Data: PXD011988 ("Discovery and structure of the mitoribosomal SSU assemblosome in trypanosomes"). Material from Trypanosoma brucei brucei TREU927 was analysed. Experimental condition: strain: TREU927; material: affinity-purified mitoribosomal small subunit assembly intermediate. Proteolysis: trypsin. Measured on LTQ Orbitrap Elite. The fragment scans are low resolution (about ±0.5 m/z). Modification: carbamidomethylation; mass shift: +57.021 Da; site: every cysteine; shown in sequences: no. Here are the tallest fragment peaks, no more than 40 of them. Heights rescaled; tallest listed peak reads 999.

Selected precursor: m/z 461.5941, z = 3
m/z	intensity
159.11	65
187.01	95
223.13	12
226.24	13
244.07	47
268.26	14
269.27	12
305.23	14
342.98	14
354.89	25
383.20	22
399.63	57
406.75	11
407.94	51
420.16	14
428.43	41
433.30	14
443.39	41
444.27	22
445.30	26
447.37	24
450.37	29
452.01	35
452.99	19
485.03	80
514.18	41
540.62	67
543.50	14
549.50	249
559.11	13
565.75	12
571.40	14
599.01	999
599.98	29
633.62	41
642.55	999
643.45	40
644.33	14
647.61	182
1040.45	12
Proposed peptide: VSVELFHDIVPK
Conf.: 99%
Elemental formula: C65H103N15O18 | Calculated monoisotopic mass: 1381.7606 Da | Mass error: -0.1 ppm | Intensity explained: 75% | Bond coverage: 7 of 11 | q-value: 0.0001 | From protein: Peptidyl-prolyl cis-trans isomerase (Tb07.28B13.640, Q57WF8) | Protein's organism: Trypanosoma brucei | Neutral mass: 1381.760 Da | Residues whose order the peaks leave open: H7-V10, P11-K12
Identified fragments:
159.11: a2
187.01: b2
244.07: y2
354.89: y6^2
399.63: y10^3
428.43: y7^2
485.03: y8^2
549.50: y9^2
599.01: y10^2
642.55: y11^2